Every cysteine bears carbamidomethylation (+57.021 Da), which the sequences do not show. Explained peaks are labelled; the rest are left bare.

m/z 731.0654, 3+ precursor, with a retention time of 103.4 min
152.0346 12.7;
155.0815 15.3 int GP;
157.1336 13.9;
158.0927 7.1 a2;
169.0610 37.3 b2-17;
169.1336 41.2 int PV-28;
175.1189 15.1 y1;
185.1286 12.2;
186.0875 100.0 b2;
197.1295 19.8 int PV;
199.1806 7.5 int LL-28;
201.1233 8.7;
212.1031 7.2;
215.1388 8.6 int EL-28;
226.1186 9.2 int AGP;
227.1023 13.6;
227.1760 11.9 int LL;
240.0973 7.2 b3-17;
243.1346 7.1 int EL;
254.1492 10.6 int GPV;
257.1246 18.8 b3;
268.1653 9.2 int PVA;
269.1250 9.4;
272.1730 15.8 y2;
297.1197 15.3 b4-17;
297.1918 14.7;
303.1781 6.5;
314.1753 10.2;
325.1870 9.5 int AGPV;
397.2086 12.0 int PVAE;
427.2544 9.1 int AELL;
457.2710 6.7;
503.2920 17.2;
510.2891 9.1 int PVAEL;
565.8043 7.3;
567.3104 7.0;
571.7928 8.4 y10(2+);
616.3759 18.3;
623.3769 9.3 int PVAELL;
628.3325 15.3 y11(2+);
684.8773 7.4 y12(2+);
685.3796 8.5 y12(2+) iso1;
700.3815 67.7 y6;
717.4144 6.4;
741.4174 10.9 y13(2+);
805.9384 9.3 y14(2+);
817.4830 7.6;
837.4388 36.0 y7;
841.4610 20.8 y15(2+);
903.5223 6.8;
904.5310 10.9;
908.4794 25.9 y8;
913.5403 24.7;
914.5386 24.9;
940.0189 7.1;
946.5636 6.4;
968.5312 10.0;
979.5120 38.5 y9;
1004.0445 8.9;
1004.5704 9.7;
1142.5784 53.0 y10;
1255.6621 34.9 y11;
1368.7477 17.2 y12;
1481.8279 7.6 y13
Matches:
- GQAGPVAELLLYAAHPTMVPR (99%)
Formula: C99H159N27O27S; Calculated monoisotopic mass: 2190.1619 Da; Precursor error: +5.7 ppm; Bonds covered: 14 of 20; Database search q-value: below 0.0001; Observed mass: 2190.174 Da; Residues whose order the peaks leave open: G1-Q2, G4-V6, P16-V19

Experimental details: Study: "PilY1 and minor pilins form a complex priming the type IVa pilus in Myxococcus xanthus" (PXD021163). Material from Myxococcus xanthus DK 1622 was analysed. Sample conditions: strain: DK1622 derivative. Proteins were digested with trypsin. The measurements were made on Q Exactive.